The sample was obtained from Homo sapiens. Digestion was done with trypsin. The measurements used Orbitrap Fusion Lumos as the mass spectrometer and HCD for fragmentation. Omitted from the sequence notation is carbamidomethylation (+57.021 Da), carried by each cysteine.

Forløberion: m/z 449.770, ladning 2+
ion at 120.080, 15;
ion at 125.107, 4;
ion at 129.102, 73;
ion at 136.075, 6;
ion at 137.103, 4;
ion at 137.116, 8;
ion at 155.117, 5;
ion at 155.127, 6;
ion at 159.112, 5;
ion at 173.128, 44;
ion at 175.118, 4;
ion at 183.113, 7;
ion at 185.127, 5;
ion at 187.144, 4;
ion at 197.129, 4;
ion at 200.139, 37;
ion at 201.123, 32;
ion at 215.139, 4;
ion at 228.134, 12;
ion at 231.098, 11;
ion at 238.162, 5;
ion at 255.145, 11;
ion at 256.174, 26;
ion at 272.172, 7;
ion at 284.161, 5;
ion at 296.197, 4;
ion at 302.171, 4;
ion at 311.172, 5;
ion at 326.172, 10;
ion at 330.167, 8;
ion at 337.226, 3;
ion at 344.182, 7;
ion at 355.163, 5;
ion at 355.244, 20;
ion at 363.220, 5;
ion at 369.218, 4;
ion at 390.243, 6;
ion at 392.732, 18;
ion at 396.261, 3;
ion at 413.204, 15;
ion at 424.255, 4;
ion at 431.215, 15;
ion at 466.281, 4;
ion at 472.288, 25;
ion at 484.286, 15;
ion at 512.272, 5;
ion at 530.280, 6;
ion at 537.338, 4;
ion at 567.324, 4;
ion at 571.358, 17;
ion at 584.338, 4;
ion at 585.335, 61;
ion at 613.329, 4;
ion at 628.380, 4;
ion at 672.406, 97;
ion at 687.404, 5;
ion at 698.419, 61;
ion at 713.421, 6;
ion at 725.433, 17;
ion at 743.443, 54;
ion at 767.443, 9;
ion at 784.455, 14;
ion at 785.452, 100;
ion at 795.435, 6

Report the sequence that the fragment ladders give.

Charge 2+ and m/z 449.770 put the neutral mass of the precursor at 897.525 Da.

y series, C-terminal residue first, counted from water plus a proton (19.018):
y1 155.127: +136.109 = K(+8.01)
y2 256.174: +101.047 = T
y3 355.244: +99.070 = V
y4 484.286: +129.042 = E
y5 585.335: +101.049 = T
y6 698.419: +113.084 = L/I
y7 785.452: +87.033 = S
Subtract the last y ion from the whole peptide (MH+): 113.08 = L/I

Match = LSITEVTK[Label:13C(6)15N(2)], mass (calc.) = 897.526 Da. The ladders do not distinguish L from I.

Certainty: 99%
Peaks accounted for:
785.45 → y7+
698.42 → y6+
585.34 → y5+
173.13 → a2+
201.12 → b2+
256.17 → y2+
355.24 → y3+
484.29 → y4+
431.22 → int. SITE
231.10 → int. TE
326.17 → int. ITE-H2O
767.44 → y7-H2O+
330.17 → int. TEV
137.12 → y1-H2O+
344.18 → int. ITE
183.11 → b2-H2O+
155.13 → y1+
284.16 → y5-H2O++
238.16 → y2-H2O+
215.14 → int. IT
187.14 → int. IT-CO
302.17 → int. SIT
466.28 → y4-H2O+
296.20 → b3-H2O+
567.32 → y5-H2O+
197.13 → int. IT-H2O